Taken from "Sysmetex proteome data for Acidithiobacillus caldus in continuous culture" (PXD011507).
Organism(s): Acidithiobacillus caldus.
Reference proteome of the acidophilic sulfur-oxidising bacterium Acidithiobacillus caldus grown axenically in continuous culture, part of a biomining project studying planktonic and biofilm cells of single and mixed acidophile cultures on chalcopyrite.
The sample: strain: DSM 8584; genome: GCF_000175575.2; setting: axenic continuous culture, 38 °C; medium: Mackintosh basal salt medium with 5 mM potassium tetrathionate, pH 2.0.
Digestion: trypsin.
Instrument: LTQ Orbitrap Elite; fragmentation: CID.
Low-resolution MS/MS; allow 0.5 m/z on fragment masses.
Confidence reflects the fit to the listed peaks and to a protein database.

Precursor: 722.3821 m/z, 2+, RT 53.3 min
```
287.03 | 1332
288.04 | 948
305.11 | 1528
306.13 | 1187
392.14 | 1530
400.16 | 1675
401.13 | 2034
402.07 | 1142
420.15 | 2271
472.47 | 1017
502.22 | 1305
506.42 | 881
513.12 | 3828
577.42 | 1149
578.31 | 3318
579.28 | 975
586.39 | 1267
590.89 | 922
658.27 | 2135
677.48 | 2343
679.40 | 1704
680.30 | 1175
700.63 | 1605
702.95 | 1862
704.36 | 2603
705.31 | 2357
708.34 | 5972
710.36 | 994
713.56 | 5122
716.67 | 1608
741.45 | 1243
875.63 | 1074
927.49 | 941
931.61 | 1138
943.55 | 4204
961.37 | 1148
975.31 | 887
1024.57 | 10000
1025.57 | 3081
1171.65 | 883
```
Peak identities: {"741.45": "y7", "927.49": "y9 +GE", "1024.57": "y10 +P", "1171.65": "y11 +F", "586.39": "y11^2", "420.15": "b4", "577.42": "y11-H2O^2", "392.14": "a4", "513.12": "y5 or y10^2", "713.56": "parent-H2O^2", "1025.57": "y10 M+1"}
Proposed peptides:
- TGNFPGEDLPGVIK	90%
Modifications: none | Mass error: +6.3 ppm | Bond coverage: 4 of 13 | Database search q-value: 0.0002 | Order not fixed by the main ion series: T1-N3, G6-E7, D8-K14